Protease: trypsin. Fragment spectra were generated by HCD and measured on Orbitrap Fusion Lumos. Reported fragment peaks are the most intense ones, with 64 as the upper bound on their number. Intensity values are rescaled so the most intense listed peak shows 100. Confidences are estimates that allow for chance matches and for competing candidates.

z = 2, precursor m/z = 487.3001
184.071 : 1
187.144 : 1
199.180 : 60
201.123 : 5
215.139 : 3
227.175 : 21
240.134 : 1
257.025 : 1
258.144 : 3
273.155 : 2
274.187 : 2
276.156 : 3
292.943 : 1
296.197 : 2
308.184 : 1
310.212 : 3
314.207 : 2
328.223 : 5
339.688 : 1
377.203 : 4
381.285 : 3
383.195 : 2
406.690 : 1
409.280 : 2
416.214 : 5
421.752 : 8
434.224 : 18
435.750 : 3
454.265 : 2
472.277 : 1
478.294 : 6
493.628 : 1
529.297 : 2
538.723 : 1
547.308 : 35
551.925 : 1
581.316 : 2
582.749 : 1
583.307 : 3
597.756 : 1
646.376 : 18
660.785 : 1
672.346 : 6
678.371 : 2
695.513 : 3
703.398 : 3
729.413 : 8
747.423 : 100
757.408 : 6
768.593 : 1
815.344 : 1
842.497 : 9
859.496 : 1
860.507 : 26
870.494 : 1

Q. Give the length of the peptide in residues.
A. A total of 9 residues.

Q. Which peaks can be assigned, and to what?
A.
276.156  y2
377.203  y3
434.224  y4
547.308  y5
646.376  y6
747.423  y7
860.507  y8
227.175  b2
328.223  b3
258.144  y2-H2O
416.214  y4-H2O
529.297  y5-H2O
729.413  y7-H2O
842.497  y8-H2O
421.752  y8-H2O++
310.212  b3-H2O
409.280  b4-H2O
199.180  a2
478.294  precursor-H2O++
187.144  internal-LT-CO
201.123  internal-TV
215.139  internal-LT
296.197  internal-LTV-H2O
314.207  internal-LTV

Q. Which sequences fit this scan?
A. {"ILTVLGTEK": "99%"}

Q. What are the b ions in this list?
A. b2 and b3.